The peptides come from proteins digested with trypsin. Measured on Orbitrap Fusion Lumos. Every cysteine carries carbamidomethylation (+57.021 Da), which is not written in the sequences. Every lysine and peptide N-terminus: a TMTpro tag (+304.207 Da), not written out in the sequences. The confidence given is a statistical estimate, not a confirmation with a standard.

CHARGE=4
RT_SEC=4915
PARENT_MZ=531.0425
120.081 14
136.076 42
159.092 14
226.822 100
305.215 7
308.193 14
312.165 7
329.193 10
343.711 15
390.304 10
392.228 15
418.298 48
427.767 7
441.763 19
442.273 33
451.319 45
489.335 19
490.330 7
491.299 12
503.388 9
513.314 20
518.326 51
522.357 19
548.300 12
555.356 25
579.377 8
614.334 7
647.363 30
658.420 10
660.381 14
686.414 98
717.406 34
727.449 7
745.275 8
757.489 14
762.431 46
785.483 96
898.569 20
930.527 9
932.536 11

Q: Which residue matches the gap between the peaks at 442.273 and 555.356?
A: Subtraction gives 113.083, which matches the residue mass of leucine or isoleucine (L/I) (113.084).

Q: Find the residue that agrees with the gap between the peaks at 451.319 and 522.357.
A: The residue matching the gap of 71.038 is alanine (A), residue mass 71.037.

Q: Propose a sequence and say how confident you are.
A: HIPMVVMDWGEAK, probability 0.99

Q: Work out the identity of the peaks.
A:
* 451.319 = y1
* 442.273 = b1
* 555.356 = b2
* 522.357 = y2
* 441.763 = b5 2+
* 392.228 = b4 2+
* 159.092 = imm W
* 491.299 = b6 2+
* 305.215 = intact tag
* 614.334 = b8 2+

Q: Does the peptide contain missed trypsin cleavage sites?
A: Zero missed sites.

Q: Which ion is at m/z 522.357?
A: The peak at m/z 522.357 is y2: the last 2 residues (AK), charge 1+.

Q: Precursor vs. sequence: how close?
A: The error is +0.1 ppm relative to the theoretical m/z of 531.0425.

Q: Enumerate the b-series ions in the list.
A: b1, b2, b4, b5, b6 and b8.